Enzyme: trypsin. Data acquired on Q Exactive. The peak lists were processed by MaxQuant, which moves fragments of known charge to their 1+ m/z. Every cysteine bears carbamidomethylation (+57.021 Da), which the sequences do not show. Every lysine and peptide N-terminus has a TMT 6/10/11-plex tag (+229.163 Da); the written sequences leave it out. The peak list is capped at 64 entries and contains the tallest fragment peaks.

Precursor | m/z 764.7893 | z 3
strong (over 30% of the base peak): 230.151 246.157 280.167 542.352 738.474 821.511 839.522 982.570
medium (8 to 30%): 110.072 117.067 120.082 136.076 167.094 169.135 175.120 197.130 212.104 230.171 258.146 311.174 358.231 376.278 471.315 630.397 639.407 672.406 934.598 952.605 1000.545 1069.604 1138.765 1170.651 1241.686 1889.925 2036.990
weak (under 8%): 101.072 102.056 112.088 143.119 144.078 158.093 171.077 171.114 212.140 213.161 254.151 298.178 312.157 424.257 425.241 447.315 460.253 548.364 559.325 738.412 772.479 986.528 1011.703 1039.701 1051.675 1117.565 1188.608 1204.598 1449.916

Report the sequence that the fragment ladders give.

From precursor m/z 764.7893 and charge 3+, the neutral mass comes to 2291.346 Da.

y series from the C-terminal end, starting value H2O + H+ (19.018):
y1 175.120: +156.102 = R
y2 246.157: +71.037 = A
y4 460.253: +214.096 = a gap (could be D + V, in either order)
y5 559.325: +99.072 = V
y6 672.406: +113.081 = L/I
y ion 982.570: +310.164 = residues left unassigned
y ion 1069.604: +87.034 = S
y ion 1170.651: +101.047 = T
y ion 1241.686: +71.035 = A
The gap from the last y ion to the whole peptide (MH+) is 1050.67, which corresponds to residues left unassigned

The b series is read from the N-terminus and starts from a proton (1.007):
b1 358.231: +357.224 = Q with the terminal +229.16
b2 471.315: +113.084 = L/I
b3 542.352: +71.037 = A
b4 639.407: +97.055 = P
b5 738.474: +99.067 = V
b6 839.522: +101.048 = T
b7 952.605: +113.083 = L/I
b8 1051.675: +99.070 = V

So far the sequence reads QLAPVTLVATS<gap 310.164>LV<gap 214.096>AR, with masses in place of the unread parts. L = Leu or Ile.

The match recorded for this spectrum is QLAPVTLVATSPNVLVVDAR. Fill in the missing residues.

PNV accounts for the 310.164 gap (calc. 310.164).
VD accounts for the 214.096 gap (calc. 214.095).
Peptide mass: 2291.342 Da (calculated).

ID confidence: 99%
Peak identities: 101.072 imm. Q; 112.088 imm. R-NH3; 143.119 int(VA-CO); 158.093 y1-NH3; 169.135 int(PV-CO); 171.114 int(VA); 175.120 y1; 197.130 int(PV); 212.104 int(PN); 213.161 int(LV); 230.171 tag ion; 246.157 y2; 280.167 y5++; 298.178 int(PVT); 311.174 int(PNV); 358.231 b1; 424.257 int(PNVL); 460.253 y4; 471.315 b2; 542.352 b3; 559.325 y5; 639.407 b4; 672.406 y6; 738.474 b5; 821.511 b6-H2O; 839.522 b6; 934.598 b7-H2O; 952.605 b7; 982.570 y9; 1051.675 b8; 1069.604 y10; 1170.651 y11; 1241.686 y12